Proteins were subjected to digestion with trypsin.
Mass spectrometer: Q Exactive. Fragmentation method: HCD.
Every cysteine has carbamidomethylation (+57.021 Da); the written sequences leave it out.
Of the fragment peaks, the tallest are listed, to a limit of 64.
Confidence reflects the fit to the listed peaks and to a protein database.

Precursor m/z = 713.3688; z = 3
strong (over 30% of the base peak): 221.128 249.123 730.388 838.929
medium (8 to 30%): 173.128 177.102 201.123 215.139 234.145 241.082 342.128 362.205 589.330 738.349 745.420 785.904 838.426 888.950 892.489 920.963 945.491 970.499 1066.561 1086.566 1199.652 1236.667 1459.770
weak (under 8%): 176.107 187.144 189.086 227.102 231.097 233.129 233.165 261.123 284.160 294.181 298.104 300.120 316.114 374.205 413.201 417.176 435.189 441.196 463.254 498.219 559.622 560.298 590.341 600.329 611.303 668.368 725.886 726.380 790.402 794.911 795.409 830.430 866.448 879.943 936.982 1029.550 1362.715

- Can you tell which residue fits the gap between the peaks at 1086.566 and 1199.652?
  Between the peaks lies a gap of 113.086, matching leucine or isoleucine (L/I), for which the residue mass is 113.084.

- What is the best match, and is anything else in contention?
  TFITSEPYLGHFGVGGIGASK
ID confidence: secure

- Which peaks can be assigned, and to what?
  {"int IT-CO": 187.144, "int TS": 189.086, "int IT": 215.139, "a2": 221.128, "int EP": 227.102, "int PY-CO": 233.129, "y2": 234.145, "b2": 249.123, "int PY": 261.123, "b3": 362.205, "int PYL": 374.205, "b4": 463.254, "y7": 589.330, "y13^2": 600.329, "y15^2": 730.388, "y9": 745.420, "y16-H2O^2": 785.904, "y16^2": 794.911, "y16^2 M+1": 795.409, "y17^2": 838.426, "b17-H2O^2": 879.943, "b17^2": 888.950, "y10": 892.489, "y19-NH3^2": 936.982, "y19^2": 945.491, "y11": 1029.550, "y12": 1086.566, "y13": 1199.652, "y14": 1362.715, "y15": 1459.770}

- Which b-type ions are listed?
  b2, b3, b4 and b17.

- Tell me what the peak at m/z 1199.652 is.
  m/z 1199.652 is y13: the last 13 residues (LGHFGVGGIGASK), charge 1+.

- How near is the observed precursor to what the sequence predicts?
  With a calculated m/z of 713.3687, the error comes to +0.1 ppm.

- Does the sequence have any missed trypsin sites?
  None.